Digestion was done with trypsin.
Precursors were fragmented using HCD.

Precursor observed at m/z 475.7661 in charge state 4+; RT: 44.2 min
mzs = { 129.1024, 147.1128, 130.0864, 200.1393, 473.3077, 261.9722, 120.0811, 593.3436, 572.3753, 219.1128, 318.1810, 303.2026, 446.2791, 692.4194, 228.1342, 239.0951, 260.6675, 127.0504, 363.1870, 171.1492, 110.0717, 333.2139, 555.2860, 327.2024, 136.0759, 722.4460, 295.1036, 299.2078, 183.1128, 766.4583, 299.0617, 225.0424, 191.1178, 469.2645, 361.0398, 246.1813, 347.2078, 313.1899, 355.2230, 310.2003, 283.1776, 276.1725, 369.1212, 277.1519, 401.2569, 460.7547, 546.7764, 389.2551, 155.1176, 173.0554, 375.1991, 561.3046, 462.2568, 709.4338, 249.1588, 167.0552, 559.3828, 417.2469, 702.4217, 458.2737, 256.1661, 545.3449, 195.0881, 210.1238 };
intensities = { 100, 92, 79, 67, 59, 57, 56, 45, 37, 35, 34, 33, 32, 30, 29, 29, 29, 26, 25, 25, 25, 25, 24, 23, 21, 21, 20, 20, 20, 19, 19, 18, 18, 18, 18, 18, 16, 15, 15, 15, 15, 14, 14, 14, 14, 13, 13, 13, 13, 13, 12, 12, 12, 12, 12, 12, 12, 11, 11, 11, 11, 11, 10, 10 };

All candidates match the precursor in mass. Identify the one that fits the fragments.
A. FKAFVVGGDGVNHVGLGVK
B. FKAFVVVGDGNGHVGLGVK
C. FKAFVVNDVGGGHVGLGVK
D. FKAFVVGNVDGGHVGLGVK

Which one? B, FKAFVVVGDGNGHVGLGVK.

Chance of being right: 99%
Peaks accounted for: 147.1128 y1+; 246.1813 y2+; 303.2026 y3+; 473.3077 y5+; 572.3753 y6+; 709.4338 y7+; 355.2230 y7++; 766.4583 y8+; 469.2645 y10++; 555.2860 y12++; 276.1725 b2+; 347.2078 b3+; 593.3436 b5+; 692.4194 b6+; 129.1024 y1-H2O+; 130.0864 y1-NH3+; 460.7547 y10-NH3++; 546.7764 y12-NH3++; 228.1342 GLG internal; 256.1661 VVG internal; 318.1810 AFV internal; 327.2024 VGLG internal; 417.2469 AFVV internal; 446.2791 KAFV internal; 110.0717 imm(H); 120.0811 imm(F)